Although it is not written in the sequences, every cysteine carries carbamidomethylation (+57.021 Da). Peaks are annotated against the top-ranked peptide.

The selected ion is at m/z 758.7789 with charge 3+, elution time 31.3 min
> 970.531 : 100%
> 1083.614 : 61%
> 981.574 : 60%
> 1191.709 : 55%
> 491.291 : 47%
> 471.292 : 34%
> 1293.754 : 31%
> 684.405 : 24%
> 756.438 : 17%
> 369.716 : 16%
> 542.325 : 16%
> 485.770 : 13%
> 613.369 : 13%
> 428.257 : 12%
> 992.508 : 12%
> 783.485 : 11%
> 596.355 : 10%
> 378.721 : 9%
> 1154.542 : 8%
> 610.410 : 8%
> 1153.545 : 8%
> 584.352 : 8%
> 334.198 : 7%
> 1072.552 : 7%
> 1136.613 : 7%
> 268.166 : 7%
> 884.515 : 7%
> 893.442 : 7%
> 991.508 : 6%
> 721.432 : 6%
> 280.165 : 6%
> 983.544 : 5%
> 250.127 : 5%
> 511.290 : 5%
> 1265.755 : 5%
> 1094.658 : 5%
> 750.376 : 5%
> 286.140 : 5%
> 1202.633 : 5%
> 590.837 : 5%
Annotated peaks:
471.292  y4+
542.325  y5+ +A
613.369  y6+ +A
684.405  y7+ +A
884.515  y9+ +TV
981.574  y10+ +P
491.291  y10++
1094.658  y11+ +L
1191.709  y12+ +P
596.355  y12++
584.352  b6+
756.438  b8+ +TA
378.721  b8++
428.257  b9++ +V
970.531  b10+ +D
485.770  b10++
1083.614  b11+ +I
590.837  b12++ +P
1293.754  b13+ +L
334.198  b7-H2O++
369.716  b8-H2O++
1265.755  a13+
268.166  int. APV
286.140  int. AVD
511.290  int. PTVAAA
Likeliest peptide: RLAGSVTAVDIPLPTVAAAPVQK
Confidence: confident
Not ruled out: none in contention
Mods: none; Bond coverage: 12 of 22; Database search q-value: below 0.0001; From protein: Polyketide synthase type I (MXAN_4529, Q1D3S6); Protein's organism: Myxococcus xanthus; Observed mass: 2273.315 Da

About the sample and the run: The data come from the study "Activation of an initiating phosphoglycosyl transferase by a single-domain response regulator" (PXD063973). The sample under study is from Myxococcus xanthus DK 1622. Digested with trypsin. Fragmentation: HCD; instrument: Orbitrap Exploris 480.